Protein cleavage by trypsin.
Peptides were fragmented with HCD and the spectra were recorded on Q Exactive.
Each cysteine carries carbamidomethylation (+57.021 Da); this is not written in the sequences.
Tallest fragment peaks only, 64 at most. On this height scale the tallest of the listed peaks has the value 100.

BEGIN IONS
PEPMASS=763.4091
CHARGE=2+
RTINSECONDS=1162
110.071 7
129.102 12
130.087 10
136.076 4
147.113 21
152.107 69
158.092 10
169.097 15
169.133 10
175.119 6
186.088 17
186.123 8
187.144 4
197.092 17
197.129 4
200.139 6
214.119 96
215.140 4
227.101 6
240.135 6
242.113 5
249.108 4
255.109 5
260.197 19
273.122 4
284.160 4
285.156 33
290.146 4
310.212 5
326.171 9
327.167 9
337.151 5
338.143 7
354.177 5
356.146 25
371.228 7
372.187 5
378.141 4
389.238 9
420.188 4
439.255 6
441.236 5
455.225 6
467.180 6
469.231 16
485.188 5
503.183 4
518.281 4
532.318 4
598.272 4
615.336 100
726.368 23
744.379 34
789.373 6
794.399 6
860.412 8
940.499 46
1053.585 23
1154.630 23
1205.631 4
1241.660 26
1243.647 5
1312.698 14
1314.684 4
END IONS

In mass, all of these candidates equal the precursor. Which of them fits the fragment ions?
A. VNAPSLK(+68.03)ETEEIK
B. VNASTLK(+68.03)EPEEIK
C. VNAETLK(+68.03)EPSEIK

B, that is, VNASTLK(+68.03)EPEEIK.

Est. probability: 99%
Assignments: 129.10: y1-H2O, 130.09: y1-NH3, 147.11: y1, 158.09: NA-CO internal, 186.09: NA internal, 186.12: a2, 187.14: TL-CO internal, 197.09: b2-NH3, 197.13: TL-H2O internal, 214.12: b2, 215.14: TL internal, 227.10: EP internal, 255.11: NAS-H2O internal, 260.20: y2, 273.12: NAS internal, 285.16: b3, 310.21: LK(+68.03) internal, 326.17: K(+68.03)E internal, 354.18: b4-H2O, 356.15: EPE internal, 371.23: y3-H2O, 372.19: b4, 389.24: y3, 439.26: LK(+68.03)E internal, 455.23: b5-H2O, 469.23: PEEI internal, 485.19: EPEE internal, 518.28: y4, 615.34: y5, 726.37: y6-H2O, 744.38: y6, 940.50: y7, 1053.59: y8, 1154.63: y9, 1241.66: y10, 1312.70: y11